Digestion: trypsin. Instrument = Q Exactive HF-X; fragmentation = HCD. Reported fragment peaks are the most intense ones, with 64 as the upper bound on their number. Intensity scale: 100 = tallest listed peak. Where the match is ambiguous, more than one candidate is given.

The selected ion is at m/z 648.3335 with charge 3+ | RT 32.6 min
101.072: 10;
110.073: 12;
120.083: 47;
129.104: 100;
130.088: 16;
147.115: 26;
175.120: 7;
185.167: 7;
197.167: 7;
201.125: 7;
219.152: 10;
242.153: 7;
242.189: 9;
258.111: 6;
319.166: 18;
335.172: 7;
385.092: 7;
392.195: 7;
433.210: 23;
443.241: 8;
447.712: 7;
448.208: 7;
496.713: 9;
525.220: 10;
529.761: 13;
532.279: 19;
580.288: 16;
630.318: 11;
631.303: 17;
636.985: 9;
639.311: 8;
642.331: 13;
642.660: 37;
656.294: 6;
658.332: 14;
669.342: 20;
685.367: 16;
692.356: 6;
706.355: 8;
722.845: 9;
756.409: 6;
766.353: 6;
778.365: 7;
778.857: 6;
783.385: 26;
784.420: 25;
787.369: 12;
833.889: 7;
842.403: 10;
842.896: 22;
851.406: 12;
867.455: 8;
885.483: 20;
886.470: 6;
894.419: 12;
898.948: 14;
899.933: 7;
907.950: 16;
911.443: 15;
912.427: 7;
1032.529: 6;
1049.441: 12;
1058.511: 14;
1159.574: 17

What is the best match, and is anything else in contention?
KLQEEGVTFQNHVNGDK [confident, 99%]

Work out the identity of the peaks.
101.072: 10 imm Q;
110.073: 12 imm H;
120.083: 47 imm F;
129.104: 100 y1-H2O;
130.088: 16 y1-NH3;
147.115: 26 y1;
175.120: 7 ?;
185.167: 7 ?;
197.167: 7 ?;
201.125: 7 internal VT;
219.152: 10 ?;
242.153: 7 internal LQ;
242.189: 9 b2;
258.111: 6 internal QE;
319.166: 18 y3;
335.172: 7 y6++;
385.092: 7 ?;
392.195: 7 y7++;
433.210: 23 y4;
443.241: 8 b8++;
447.712: 7 y8-NH3++;
448.208: 7 ?;
496.713: 9 ?;
525.220: 10 ?;
529.761: 13 y9++;
532.279: 19 y5;
580.288: 16 y10++;
630.318: 11 ?;
631.303: 17 ?;
636.985: 9 ?;
639.311: 8 ?;
642.331: 13 parent-H2O+++;
642.660: 37 parent-NH3+++;
656.294: 6 ?;
658.332: 14 y12++;
669.342: 20 y6;
685.367: 16 b6;
692.356: 6 ?;
706.355: 8 b12++;
722.845: 9 y13++;
756.409: 6 ?;
766.353: 6 y7-NH3;
778.365: 7 y14-H2O++;
778.857: 6 y14-NH3++;
783.385: 26 y7;
784.420: 25 b7;
787.369: 12 y14++;
833.889: 7 ?;
842.403: 10 y15-H2O++;
842.896: 22 y15-NH3++;
851.406: 12 y15++;
867.455: 8 b8-H2O;
885.483: 20 b8;
886.470: 6 ?;
894.419: 12 y8-NH3;
898.948: 14 b16++;
899.933: 7 ?;
907.950: 16 y16++;
911.443: 15 y8;
912.427: 7 ?;
1032.529: 6 ?;
1049.441: 12 ?;
1058.511: 14 y9;
1159.574: 17 y10

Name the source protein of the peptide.
Queuine tRNA-ribosyltransferase (tgt, A0ABS7V454, Leuconostoc gelidum), residues 112 to 128; it is shared, with other genes numbering 1.

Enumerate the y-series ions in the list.
y1, y3, y4, y5, y6, y7, y8, y9, y10, y12, y13, y14, y15 and y16.

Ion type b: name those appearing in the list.
b2, b6, b7, b8, b12 and b16.